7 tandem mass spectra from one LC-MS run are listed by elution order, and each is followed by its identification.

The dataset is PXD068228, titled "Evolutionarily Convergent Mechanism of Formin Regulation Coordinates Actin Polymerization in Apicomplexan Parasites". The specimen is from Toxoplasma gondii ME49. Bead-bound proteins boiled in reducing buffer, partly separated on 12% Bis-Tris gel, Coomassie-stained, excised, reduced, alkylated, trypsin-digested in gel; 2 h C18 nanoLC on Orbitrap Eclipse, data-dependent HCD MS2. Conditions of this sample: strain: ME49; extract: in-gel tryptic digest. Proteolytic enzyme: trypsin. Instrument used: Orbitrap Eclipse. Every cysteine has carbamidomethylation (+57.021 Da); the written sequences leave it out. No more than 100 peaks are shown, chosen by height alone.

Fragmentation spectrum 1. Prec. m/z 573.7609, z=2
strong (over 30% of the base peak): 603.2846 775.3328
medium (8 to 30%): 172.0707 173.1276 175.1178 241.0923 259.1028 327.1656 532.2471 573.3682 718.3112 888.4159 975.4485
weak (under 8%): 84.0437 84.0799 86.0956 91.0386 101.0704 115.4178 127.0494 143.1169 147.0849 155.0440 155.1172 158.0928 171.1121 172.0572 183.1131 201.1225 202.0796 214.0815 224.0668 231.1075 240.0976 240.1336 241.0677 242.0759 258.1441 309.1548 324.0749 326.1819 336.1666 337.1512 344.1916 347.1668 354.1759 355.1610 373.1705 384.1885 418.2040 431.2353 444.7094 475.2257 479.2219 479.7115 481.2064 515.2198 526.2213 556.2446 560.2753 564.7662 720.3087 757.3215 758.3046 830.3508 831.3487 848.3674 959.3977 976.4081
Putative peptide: GNSLGDAGGAGDR
Conf.: high, 99%
Precursor mass error: +1.0 ppm
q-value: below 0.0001
Protein's organism: Toxoplasma gondii
Peak assignments:
175.1178 → y1
347.1668 → y3
418.2040 → y4
475.2257 → y5
532.2471 → y6
603.2846 → y7
718.3112 → y8
775.3328 → y9
888.4159 → y10
444.7094 → y10^2
975.4485 → y11
172.0707 → b2
259.1028 → b3
158.0928 → y1-17
515.2198 → y6-17
757.3215 → y9-18
758.3046 → y9-17
479.2219 → y11-18^2
479.7115 → y11-17^2
155.0440 → b2-17
241.0923 → b3-18
242.0759 → b3-17
354.1759 → b4-18
355.1610 → b4-17
526.2213 → b6-18
231.1075 → a3
173.1276 → int. SL-28
183.1131 → int. SL-18
201.1225 → int. SL
240.1336 → int. SLG-18
258.1441 → int. SLG
373.1705 → int. SLGD
86.0956 → immonium L/I
Likely co-fragmented peptide: GLQQCENAAR, 2+, precursor 573.77. Ions: b2 171.1121, y4 431.2353, y5 560.2753, y6 720.3087, b7 830.3508, y7 848.3674

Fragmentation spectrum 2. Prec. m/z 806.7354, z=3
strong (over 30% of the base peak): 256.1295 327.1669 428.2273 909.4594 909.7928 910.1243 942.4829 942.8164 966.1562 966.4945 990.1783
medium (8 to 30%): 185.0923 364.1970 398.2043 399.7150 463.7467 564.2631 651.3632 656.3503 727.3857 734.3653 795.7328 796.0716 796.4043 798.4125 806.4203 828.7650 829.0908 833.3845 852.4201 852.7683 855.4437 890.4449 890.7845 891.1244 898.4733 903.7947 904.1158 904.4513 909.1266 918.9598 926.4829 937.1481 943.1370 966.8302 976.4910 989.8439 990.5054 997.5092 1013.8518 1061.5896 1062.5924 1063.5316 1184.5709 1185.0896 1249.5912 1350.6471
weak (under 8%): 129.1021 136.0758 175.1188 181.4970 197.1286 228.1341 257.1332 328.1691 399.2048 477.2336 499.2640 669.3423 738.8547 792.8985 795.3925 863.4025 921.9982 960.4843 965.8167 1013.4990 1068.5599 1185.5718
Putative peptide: RAQSAAAAAGAAATGESLEGLSSGGEK
Conf.: high, 99%
Precursor mass error: +2.5 ppm
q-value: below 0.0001
Protein's organism: Toxoplasma gondii
Peak assignments:
477.2336 → y5
564.2631 → y6
734.3653 → y8
863.4025 → y9
976.4910 → y10
1063.5316 → y11
1249.5912 → y13
1350.6471 → y14
656.3503 → b7
727.3857 → b8
364.1970 → b8^2
798.4125 → b9
399.7150 → b9^2
855.4437 → b10
428.2273 → b10^2
926.4829 → b11
463.7467 → b11^2
997.5092 → b12
499.2640 → b12^2
1068.5599 → b13
129.1021 → y1-18
909.4594 → b11-17
669.3423 → b16-18^2
918.9598 → b21-18^2

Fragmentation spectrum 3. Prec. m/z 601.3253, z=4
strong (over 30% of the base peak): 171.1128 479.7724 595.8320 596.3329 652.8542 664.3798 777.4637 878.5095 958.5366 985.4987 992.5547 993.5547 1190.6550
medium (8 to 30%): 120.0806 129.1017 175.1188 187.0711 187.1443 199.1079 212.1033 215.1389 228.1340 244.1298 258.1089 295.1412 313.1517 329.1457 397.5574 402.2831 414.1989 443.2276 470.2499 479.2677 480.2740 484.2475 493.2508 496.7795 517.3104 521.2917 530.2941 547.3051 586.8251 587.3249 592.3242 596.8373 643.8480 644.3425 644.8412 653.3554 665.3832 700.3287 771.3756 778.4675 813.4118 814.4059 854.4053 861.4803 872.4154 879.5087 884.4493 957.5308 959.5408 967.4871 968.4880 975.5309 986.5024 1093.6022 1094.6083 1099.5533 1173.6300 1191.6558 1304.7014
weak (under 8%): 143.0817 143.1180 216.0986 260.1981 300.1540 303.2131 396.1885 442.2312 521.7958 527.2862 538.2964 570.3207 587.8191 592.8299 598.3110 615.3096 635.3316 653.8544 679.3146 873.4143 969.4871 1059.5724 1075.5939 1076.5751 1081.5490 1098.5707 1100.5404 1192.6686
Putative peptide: IGEAAKNEATINPTNTLFDVKR
Conf.: high, 99%
Precursor mass error: +5.0 ppm
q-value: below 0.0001
Protein's organism: Toxoplasma gondii
Peak assignments:
175.1188 → y1
303.2131 → y2
402.2831 → y3
517.3104 → y4
664.3798 → y5
777.4637 → y6
878.5095 → y7
992.5547 → y8
496.7795 → y8^2
1093.6022 → y9
547.3051 → y9^2
1190.6550 → y10
595.8320 → y10^2
397.5574 → y10^3
1304.7014 → y11
652.8542 → y11^2
171.1128 → b2
300.1540 → b3
442.2312 → b5
570.3207 → b6
813.4118 → b8
884.4493 → b9
985.4987 → b10
493.2508 → b10^2
1098.5707 → b11
861.4803 → y7-17
975.5309 → y8-17
1075.5939 → y9-18
1076.5751 → y9-17
538.2964 → y9-18^2
1173.6300 → y10-17
586.8251 → y10-18^2
587.3249 → y10-17^2
643.8480 → y11-18^2
644.3425 → y11-17^2
967.4871 → b10-18
484.2475 → b10-18^2
1081.5490 → b11-17
143.1180 → a2
143.0817 → int. AA
187.0711 → int. GE
187.1443 → int. TI-28
199.1079 → int. PT
212.1033 → int. NP
215.1389 → int. TI
216.0986 → int. TN
228.1340 → int. IN
258.1089 → int. GEA
295.1412 → int. NPT-18
313.1517 → int. NPT
329.1457 → int. GEAA
414.1989 → int. PTNT
443.2276 → int. AKNE
527.2862 → int. PTNTL
120.0806 → immonium F
596.3329 → y10^2 M+1
596.8373 → y10^2 M+2
644.8412 → y11-17^2 M+1
653.3554 → y11^2 M+1
653.8544 → y11^2 M+2
665.3832 → y5 M+1
778.4675 → y6 M+1
879.5087 → y7 M+1
968.4880 → b10-18 M+1
969.4871 → b10-18 M+2
986.5024 → b10 M+1
993.5547 → y8 M+1
1094.6083 → y9 M+1
1191.6558 → y10 M+1
1192.6686 → y10 M+2

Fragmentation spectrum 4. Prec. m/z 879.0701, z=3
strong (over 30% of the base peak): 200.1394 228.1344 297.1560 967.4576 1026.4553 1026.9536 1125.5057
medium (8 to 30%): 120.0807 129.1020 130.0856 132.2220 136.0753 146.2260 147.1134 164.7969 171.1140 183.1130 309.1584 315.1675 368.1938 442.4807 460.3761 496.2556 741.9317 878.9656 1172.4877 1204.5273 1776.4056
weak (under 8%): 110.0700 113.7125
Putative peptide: NLSAPTPGGHFDSNCISPGTEFMAK
Conf.: fairly high, 90%
Precursor mass error: +1.6 ppm
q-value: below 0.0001
Protein's organism: Toxoplasma gondii
Peak assignments:
147.1134 → y1
496.2556 → y4
967.4576 → y9
1026.4553 → y19^2
1125.5057 → y21^2
228.1344 → b2
315.1675 → b3
129.1020 → y1-18
130.0856 → y1-17
297.1560 → b3-18
368.1938 → b4-18
200.1394 → a2
110.0700 → immonium H
120.0807 → immonium F
1026.9536 → y19^2 M+1

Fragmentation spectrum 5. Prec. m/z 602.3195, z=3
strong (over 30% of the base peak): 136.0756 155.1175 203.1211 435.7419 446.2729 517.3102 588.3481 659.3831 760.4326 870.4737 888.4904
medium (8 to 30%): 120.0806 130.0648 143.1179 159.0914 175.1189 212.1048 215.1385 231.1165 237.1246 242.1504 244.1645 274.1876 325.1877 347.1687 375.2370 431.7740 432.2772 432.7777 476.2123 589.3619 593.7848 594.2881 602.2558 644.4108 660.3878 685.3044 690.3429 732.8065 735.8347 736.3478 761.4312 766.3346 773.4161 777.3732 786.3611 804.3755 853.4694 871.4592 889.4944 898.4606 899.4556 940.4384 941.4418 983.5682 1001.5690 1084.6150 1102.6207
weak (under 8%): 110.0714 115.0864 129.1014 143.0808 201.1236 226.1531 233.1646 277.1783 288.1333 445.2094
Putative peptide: VMTGGAWTLQTAAAATVR
Conf.: high, 99%
Precursor mass error: +3.6 ppm
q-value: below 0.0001
Protein's organism: Toxoplasma gondii
Peak assignments:
175.1189 → y1
274.1876 → y2
375.2370 → y3
446.2729 → y4
517.3102 → y5
588.3481 → y6
659.3831 → y7
760.4326 → y8
888.4904 → y9
1001.5690 → y10
1102.6207 → y11
231.1165 → b2
804.3755 → b8
870.4737 → y9-18
871.4592 → y9-17
435.7419 → y9-18^2
983.5682 → y10-18
1084.6150 → y11-18
786.3611 → b8-18
203.1211 → a2
115.0864 → int. AA-28
143.0808 → int. AA
201.1236 → int. TV
215.1385 → int. TL
242.1504 → int. LQ
288.1333 → int. WT
159.0914 → immonium W
660.3878 → y7 M+1
761.4312 → y8 M+1
889.4944 → y9 M+1

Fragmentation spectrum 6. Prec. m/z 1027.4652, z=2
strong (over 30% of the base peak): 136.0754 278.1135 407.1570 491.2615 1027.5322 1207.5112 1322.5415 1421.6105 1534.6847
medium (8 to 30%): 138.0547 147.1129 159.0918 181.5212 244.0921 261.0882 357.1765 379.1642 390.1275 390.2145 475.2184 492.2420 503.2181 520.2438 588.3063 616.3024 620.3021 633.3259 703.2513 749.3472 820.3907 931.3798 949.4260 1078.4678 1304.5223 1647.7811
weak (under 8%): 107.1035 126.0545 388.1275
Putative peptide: YNELLVDEEEAEETGWK
Conf.: high, 99%
Precursor mass error: -0.3 ppm
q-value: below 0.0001
Protein's organism: Toxoplasma gondii
Peak assignments:
147.1129 → y1
390.2145 → y3
491.2615 → y4
620.3021 → y5
749.3472 → y6
820.3907 → y7
949.4260 → y8
475.2184 → y8^2
1078.4678 → y9
1207.5112 → y10
1322.5415 → y11
1421.6105 → y12
1534.6847 → y13
1647.7811 → y14
278.1135 → b2
407.1570 → b3
520.2438 → b4
633.3259 → b5
1304.5223 → y11-18
261.0882 → b2-17
390.1275 → b3-17
503.2181 → b4-17
616.3024 → b5-17
379.1642 → a3
244.0921 → int. NE
357.1765 → int. NEL
136.0754 → immonium Y
159.0918 → immonium W

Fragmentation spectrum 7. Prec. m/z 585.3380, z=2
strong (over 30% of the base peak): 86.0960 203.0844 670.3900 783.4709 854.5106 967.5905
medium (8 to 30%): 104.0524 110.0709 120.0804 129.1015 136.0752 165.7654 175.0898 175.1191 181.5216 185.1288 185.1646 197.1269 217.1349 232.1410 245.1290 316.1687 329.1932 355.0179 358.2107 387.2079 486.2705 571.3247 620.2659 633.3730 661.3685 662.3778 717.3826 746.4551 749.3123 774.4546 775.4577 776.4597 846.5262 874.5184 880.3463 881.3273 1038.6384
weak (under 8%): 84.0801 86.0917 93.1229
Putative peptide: MAIALVELGPR
Conf.: high, 99%
Precursor mass error: -2.0 ppm
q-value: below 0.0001
Protein's organism: Toxoplasma gondii
Peak assignments:
175.1191 → y1
329.1932 → y3
571.3247 → y5
670.3900 → y6
783.4709 → y7
854.5106 → y8
967.5905 → y9
1038.6384 → y10
203.0844 → b2
316.1687 → b3
387.2079 → b4
175.0898 → a2
185.1288 → int. AI
86.0960 → immonium L/I
104.0524 → immonium M